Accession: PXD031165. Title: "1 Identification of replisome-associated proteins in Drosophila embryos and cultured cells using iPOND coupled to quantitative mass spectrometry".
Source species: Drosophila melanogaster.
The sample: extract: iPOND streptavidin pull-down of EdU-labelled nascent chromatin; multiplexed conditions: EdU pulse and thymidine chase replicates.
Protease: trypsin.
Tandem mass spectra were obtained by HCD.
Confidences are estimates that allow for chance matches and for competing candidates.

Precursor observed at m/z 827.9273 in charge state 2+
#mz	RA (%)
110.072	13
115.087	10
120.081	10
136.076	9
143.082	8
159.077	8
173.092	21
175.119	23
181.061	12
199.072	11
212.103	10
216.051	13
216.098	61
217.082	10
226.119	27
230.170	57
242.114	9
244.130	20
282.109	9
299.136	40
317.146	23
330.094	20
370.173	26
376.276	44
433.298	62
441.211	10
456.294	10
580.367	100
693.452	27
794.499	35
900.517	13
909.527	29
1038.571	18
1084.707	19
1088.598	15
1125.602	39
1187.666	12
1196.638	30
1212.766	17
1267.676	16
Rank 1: SQTAAASEDTIFGK[TMT6plex] (confident)
Molecular formula: C68[13C]4H116N17[15N]O26
Bonds covered: 12 of 13
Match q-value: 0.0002
Protein: Histidine triad nucleotide binding protein 1, isoform A (HINT1, Q8STA5)
Residues: 32-45
Fragment annotation: y3 = 580.367, y2 = 433.298, b2 = 216.098, whole tag = 230.170, y1 = 376.276, b3-H2O = 299.136, y8 = 1125.602, y5 = 794.499, y9 = 1196.638, y6 = 909.527, y4 = 693.452, int(TAA-H2O) = 226.119, b4-H2O = 370.173, b3 = 317.146, int(TA) = 173.092, int(TAA) = 244.130, y7 = 1038.571, y10 = 1267.676, b2-NH3 = 199.072, b5-H2O = 441.211, imm. F = 120.081, int(AA-CO) = 115.087, int(SE) = 217.082, int(AS) = 159.077, int(AA) = 143.082